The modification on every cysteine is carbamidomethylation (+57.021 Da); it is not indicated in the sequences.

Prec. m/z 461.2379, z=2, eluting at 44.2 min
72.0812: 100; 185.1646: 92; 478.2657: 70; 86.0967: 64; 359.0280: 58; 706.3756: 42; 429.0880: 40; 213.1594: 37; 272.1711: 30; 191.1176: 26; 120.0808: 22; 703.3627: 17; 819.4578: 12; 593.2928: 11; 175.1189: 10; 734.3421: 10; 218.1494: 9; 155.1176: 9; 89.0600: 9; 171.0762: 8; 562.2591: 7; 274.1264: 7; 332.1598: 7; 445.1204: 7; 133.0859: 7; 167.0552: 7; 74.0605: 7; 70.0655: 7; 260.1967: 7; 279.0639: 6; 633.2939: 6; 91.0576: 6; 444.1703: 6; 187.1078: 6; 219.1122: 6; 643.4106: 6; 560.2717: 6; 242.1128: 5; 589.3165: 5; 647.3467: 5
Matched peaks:
ion	m/z
imm(V)	72.08
imm(L/I)	86.10
imm(F)	120.08
a2+	191.12
b2+	219.11
y2+	260.20
NVDD internal	444.17
y5+	589.32
y6+	703.36
Match: AFNVDDLK
Reliability: probable
Modifications: none; Chemical formula: C41H64N10O14; Error: +1.0 ppm; Bond coverage: 3 of 7; Protein: Glutamyl-tRNA reductase (hemA, P28463)
Likely interfering peptide: VLLDPYAK (2+), giving b2+ 213.16, y2+ 218.15, y4+ 478.27, y5+ 593.29, y6+ 706.38, y7+ 819.46

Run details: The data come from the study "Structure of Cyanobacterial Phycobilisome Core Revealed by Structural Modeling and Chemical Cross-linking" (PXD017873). Species sampled: Synechocystis sp. PCC 6803 substr. GT-S. Sample conditions: treatment: BS3 chemical cross-linking. Enzyme used for proteolysis: trypsin. These spectra were measured on Q Exactive HF.